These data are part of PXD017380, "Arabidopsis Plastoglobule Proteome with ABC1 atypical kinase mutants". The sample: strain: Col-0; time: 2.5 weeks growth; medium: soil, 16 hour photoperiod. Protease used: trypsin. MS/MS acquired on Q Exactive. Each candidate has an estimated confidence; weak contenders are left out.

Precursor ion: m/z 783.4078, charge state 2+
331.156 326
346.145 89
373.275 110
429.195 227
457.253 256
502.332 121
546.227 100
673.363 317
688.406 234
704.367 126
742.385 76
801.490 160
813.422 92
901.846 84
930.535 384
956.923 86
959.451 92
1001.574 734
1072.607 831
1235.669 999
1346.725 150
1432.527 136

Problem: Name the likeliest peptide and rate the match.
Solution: MAQYAAELWELLK
Match confidence: high, 99%

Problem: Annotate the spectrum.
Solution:
502.332: y4
688.406: y5
801.490: y6
930.535: y7
1001.574: y8
1072.607: y9
1235.669: y10
457.253: y7-NH3 2+
673.363: y11-H2O 2+

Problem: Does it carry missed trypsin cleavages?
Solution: None present.